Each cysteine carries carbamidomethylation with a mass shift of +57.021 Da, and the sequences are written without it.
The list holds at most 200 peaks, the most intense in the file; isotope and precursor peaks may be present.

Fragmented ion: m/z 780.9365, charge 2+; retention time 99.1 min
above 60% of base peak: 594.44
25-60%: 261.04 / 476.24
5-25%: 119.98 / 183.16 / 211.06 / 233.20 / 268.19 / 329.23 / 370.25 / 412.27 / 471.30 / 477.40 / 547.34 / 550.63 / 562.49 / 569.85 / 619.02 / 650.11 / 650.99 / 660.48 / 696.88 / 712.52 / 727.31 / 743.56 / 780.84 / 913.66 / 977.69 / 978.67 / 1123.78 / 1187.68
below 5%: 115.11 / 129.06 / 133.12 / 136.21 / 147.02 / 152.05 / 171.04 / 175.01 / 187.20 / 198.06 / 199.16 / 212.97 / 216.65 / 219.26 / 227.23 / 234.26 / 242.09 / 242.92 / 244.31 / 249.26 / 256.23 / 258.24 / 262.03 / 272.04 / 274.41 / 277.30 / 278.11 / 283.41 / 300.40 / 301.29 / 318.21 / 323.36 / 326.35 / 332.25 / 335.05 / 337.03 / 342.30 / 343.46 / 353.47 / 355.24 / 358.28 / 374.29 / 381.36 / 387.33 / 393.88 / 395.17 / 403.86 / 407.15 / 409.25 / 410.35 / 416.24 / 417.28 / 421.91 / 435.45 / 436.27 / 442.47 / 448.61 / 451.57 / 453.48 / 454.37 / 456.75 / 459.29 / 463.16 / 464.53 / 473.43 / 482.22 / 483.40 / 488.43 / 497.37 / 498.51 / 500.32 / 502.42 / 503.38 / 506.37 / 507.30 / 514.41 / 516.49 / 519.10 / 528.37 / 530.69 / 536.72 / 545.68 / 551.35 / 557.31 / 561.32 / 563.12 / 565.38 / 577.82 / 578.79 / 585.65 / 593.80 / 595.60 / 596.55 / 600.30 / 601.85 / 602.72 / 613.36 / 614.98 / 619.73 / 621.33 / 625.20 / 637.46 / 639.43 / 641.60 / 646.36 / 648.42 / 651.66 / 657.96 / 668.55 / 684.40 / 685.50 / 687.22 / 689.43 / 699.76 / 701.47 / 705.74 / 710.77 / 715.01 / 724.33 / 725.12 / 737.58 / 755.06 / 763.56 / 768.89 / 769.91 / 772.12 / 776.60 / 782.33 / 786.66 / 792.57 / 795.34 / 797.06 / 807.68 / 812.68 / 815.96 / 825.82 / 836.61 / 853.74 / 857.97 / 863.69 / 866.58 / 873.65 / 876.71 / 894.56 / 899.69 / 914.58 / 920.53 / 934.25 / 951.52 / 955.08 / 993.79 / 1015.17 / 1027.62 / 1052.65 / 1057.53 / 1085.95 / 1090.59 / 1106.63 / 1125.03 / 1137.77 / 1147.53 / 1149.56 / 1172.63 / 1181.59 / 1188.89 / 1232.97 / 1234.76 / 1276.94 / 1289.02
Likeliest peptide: FLLPLGLM[Oxidation]LAPGM[Oxidation]R
Match probability: 98%
Monoisotopic mass: 1559.8568 Da
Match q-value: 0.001
From protein: Invasion-associated locus B family protein (BK022_24090, A0A1S1P127)
Location: 133-146
Observed mass: 1559.858 Da
Order not fixed by the main ion series: F1-L2, L7-M8, P11-R14
Peak annotations: 594.44 [y11^2], 476.24 [y4], 261.04 [b2], 233.20 [a2], 1187.68 [y11], 977.69 [y9], 660.48 [y6], 650.99 [y12^2], 547.34 [y5], 471.30 [b4], 978.67 [y9 13C], 477.40 [y4 13C], 374.29 [b3], 920.53 [y8], 1090.59 [y10], 613.36 [a6], 459.29 [y4-17], 641.60 [b6]

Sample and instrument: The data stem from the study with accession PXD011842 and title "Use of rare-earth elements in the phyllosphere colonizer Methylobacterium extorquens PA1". Sample species: Methylorubrum extorquens PA1. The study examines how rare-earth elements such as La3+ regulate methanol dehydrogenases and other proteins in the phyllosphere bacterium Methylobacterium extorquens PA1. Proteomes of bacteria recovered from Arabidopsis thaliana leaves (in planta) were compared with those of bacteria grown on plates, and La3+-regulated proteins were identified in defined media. Experimental condition: strain: PA1; material: bacterial cells. The proteins were cleaved with trypsin. For these measurements the instrument was Orbitrap Fusion and fragmentation was done by HCD. Expect fragment mass errors of up to 0.5 m/z.